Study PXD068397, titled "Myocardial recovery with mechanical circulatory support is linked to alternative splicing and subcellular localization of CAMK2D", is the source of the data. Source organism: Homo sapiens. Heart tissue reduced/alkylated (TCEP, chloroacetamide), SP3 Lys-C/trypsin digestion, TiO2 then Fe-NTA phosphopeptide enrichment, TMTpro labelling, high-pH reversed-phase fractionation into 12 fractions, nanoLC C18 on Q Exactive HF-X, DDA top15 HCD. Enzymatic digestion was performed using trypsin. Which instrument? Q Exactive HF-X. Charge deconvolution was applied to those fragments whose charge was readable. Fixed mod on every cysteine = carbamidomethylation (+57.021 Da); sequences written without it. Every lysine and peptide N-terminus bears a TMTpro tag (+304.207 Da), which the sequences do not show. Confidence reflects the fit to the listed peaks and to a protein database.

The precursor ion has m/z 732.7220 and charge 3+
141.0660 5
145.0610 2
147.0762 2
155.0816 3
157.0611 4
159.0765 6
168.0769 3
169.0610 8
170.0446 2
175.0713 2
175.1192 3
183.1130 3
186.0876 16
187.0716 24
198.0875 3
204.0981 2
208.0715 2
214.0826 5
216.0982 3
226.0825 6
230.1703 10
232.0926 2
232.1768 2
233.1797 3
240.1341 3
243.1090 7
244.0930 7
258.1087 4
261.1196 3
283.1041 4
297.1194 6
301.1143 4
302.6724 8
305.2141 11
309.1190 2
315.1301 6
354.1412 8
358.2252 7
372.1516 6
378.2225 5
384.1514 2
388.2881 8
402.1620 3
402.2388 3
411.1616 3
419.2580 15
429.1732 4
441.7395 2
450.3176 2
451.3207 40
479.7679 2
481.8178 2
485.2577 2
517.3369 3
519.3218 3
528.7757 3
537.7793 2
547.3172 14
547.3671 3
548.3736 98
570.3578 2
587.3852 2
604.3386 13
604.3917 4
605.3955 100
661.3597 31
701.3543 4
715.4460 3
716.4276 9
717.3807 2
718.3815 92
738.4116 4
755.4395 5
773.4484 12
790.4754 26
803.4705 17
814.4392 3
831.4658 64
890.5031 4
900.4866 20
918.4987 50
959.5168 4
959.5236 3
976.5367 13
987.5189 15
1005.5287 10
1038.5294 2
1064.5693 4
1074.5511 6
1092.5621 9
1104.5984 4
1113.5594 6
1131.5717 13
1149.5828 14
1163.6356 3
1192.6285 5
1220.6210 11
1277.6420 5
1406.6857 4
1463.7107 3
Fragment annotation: 145.0610: internal SG; 147.0762: internal SS-CO; 155.0816: internal GP; 157.0611: internal SS-H2O; 159.0765: internal GE-CO; 169.0610: internal GE-H2O; 175.0713: internal SS; 186.0876: internal QG; 187.0716: internal GE; 198.0875: internal SGA-H2O; 214.0826: internal SSG-H2O; 216.0982: internal SGA; 226.0825: internal GEG-H2O; 232.0926: internal SSG; 243.1090: internal QGG; 244.0930: internal GEG; 258.1087: internal AGE; 297.1194: internal EGQ-H2O; 305.2141: cleaved tag; 315.1301: internal EGQ; 372.1516: internal GEGQ; 419.2580: b1; 451.3207: y1; 479.7679: y7-H2O(2+); 519.3218: a2; 547.3172: b2; 548.3736: y2; 587.3852: y3-H2O; 604.3386: b3; 605.3955: y3; 661.3597: b4; 701.3543: b5-NH3; 715.4460: y4-H2O; 716.4276: y4-NH3; 718.3815: b5; 773.4484: y5-NH3; 790.4754: y5; 803.4705: a6; 814.4392: b6-NH3; 831.4658: b6; 890.5031: a7; 900.4866: b7-H2O; 918.4987: b7; 959.5168: y7-NH3; 976.5367: y7; 987.5189: b8-H2O; 1005.5287: b8; 1064.5693: a9; 1074.5511: b9-H2O; 1092.5621: b9; 1104.5984: y9; 1131.5717: b10-H2O; 1149.5828: b10; 1192.6285: a11; 1220.6210: b11; 1277.6420: b12; 1406.6857: b13; 1463.7107: b14
Matches: {"NQGGGLSSSGAGEGQGPK": "99%"}
Modified residues: only the fixed ones; Matched intensity: 85%; Bonds covered: 17 of 17; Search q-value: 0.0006; Measured neutral mass: 2195.144 Da; Residues whose order the peaks leave open: none